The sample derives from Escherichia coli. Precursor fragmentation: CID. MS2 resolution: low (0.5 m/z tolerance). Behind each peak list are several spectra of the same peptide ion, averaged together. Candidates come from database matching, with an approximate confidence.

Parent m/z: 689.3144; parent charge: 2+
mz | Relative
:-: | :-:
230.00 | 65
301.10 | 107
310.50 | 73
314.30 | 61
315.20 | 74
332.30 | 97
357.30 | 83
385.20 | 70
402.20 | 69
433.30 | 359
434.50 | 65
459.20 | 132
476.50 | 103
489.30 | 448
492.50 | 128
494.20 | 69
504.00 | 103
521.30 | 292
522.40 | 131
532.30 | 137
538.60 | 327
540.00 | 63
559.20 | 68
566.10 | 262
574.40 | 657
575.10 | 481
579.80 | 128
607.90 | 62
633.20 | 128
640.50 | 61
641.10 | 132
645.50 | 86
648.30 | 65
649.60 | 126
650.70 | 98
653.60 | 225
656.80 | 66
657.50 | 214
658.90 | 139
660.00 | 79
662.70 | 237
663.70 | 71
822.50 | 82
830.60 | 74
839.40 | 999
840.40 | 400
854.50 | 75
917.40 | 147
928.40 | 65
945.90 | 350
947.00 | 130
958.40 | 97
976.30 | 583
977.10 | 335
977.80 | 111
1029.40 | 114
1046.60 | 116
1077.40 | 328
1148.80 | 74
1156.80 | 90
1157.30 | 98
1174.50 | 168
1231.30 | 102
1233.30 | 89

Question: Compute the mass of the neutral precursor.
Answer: Applying (m/z − 1.00728) × 2 yields 1376.614 Da.

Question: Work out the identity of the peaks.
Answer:
* 230.00 = b2
* 301.10 = b3
* 314.30 = y3-18
* 315.20 = y3-17
* 332.30 = y3
* 385.20 = b4-17
* 402.20 = b4
* 433.30 = y4
* 521.30 = b5-18
* 522.40 = b5-18 M+1
* 532.30 = y5
* 575.10 = y10^2+
* 839.40 = y7
* 840.40 = y7 M+1
* 917.40 = a8
* 928.40 = b8-17
* 958.40 = y8-18
* 976.30 = y8
* 1029.40 = b9-17
* 1077.40 = y9
* 1174.50 = b10

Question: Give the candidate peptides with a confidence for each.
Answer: NDATHFC[Carbamidomethyl]VTQGK
Confidence in the match: 0.99